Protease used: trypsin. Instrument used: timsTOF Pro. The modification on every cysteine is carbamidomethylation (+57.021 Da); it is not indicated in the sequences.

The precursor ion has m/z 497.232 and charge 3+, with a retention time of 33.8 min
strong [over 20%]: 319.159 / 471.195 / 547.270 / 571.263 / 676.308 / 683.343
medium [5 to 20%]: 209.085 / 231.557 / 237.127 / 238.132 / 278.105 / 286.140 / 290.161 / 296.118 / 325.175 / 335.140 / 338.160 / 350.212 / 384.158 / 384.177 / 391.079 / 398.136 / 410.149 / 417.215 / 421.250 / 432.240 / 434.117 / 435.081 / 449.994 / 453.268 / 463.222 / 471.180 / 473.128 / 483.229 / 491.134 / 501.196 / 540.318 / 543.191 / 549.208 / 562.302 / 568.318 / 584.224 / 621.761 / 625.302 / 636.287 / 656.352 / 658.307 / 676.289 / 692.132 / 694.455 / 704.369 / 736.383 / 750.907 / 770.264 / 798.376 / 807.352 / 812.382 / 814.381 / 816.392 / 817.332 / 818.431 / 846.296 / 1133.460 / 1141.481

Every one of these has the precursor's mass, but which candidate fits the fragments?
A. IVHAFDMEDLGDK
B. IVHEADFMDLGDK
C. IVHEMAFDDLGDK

Selected: A, IVHAFDMEDLGDK.

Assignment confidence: 99%
Ion assignments:
319.159 y_3+
350.212 b_3+
421.250 b_4+
432.240 y_4+
471.195 int. HAFD
547.270 y_5+
568.318 b_5+
676.308 y_6+
683.343 b_6+
807.352 y_7+
814.381 b_7+